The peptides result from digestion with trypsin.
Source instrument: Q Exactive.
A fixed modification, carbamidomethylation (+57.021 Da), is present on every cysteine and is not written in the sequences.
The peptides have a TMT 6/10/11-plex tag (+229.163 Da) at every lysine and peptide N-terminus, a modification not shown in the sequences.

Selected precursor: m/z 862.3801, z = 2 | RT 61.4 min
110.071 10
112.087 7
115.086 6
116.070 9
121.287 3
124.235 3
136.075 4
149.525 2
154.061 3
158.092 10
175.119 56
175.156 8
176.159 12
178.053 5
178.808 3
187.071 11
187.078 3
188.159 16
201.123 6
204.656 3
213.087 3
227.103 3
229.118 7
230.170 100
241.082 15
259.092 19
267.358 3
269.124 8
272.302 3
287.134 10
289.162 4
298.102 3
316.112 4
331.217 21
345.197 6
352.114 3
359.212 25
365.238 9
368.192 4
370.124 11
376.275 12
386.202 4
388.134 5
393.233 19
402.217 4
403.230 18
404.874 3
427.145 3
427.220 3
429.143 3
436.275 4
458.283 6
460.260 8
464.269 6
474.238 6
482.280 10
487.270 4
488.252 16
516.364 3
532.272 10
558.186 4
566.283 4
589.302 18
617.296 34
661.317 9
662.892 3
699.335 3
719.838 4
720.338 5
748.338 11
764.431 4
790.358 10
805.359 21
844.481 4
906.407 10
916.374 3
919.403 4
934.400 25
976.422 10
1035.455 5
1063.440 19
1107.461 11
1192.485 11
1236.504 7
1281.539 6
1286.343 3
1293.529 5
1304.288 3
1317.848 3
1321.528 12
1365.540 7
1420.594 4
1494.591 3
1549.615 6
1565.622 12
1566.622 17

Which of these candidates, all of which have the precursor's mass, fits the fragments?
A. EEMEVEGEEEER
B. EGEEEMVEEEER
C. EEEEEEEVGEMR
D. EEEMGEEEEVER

D fits best. Matched b and y ions stand at 9 for A, 7 for B, 9 for C and 20 for D.

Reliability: confident, 99%
Peak assignments: 112.09 imm. R-NH3 | 158.09 y1-NH3 | 175.12 y1 | 187.07 int(GE) | 201.12 int(EV-CO) | 229.12 int(EV) | 230.17 cleaved tag | 241.08 int(EE-H2O) | 259.09 int(EE) | 287.13 y2-NH3 | 298.10 int(GEE-H2O) | 316.11 int(GEE) | 331.22 a1 | 359.21 b1 | 370.12 int(EEE-H2O) | 386.20 y3-NH3 | 388.13 int(EEE) | 403.23 y3 | 460.26 a2 | 488.25 b2 | 532.27 y4 | 589.30 a3 | 617.30 b3 | 661.32 y5 | 720.34 a4 | 748.34 b4 | 790.36 y6 | 805.36 b5 | 906.41 a6 | 919.40 y7 | 934.40 b6 | 976.42 y8 | 1035.46 a7 | 1063.44 b7 | 1107.46 y9 | 1192.49 b8 | 1236.50 y10 | 1293.53 a9 | 1321.53 b9 | 1365.54 y11 | 1420.59 b10